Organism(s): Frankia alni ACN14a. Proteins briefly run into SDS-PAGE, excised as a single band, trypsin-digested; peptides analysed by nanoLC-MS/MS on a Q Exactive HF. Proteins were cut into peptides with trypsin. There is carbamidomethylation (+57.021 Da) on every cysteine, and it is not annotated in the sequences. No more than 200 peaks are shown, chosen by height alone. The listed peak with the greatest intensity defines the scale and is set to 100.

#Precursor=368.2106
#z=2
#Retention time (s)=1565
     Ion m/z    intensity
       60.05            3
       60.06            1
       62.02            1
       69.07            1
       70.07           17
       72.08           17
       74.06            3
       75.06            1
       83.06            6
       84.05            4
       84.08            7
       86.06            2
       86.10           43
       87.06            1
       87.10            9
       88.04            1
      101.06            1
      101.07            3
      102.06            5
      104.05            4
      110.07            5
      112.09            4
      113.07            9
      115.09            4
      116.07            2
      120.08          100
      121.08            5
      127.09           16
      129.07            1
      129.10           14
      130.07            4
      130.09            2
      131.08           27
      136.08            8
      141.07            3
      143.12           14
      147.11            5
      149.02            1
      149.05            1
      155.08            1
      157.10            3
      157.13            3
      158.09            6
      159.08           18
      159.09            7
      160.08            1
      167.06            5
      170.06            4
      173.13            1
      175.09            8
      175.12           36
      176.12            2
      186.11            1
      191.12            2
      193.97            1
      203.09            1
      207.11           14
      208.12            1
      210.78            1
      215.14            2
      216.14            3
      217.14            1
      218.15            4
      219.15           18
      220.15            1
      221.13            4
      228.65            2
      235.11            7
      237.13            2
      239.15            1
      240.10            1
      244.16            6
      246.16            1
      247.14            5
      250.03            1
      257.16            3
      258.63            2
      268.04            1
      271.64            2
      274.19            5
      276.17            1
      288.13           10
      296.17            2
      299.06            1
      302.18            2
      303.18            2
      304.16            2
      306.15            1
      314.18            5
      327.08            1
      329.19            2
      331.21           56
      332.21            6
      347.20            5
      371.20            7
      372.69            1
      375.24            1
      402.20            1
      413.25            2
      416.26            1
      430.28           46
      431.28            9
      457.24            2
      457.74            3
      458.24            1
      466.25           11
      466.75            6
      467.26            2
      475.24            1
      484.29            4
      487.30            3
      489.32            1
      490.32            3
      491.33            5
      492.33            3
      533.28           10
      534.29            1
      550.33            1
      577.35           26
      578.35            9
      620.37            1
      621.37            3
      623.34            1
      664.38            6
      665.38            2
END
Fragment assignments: 175.12 y1, 274.19 y2, 331.21 y3, 430.28 y4, 577.35 y5, 664.38 y6, 159.08 b2, 306.15 b3, 158.09 y1-NH3, 257.16 y2-NH3, 314.18 y3-NH3, 413.25 y4-NH3, 141.07 b2-H2O, 288.13 b3-H2O, 131.08 a2, 129.10 int. VG-CO, 157.10 int. VG, 207.11 int. SF-CO, 219.15 int. FV-CO, 235.11 int. SF, 247.14 int. FV, 304.16 int. FVG, 60.05 immonium S, 72.08 immonium V, 112.09 immonium R-NH3, 120.08 immonium F, 121.08 immonium F iso1, 160.08 b2 iso1, 176.12 y1 iso1, 208.12 int. SF-CO iso1, 220.15 int. FV-CO iso1, 332.21 y3 iso1, 431.28 y4 iso1, 578.35 y5 iso1, 665.38 y6 iso1
Suggested sequence: ASFVGVR
Certainty: 99%
PTMs: none
Formula: C33H54N10O9
Mass error: -1.2 ppm
Share of listed intensity explained: 58%
Bond coverage: 6 of 6
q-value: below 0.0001
Precursor neutral mass: 734.407 Da
Order not shown by the fragments: none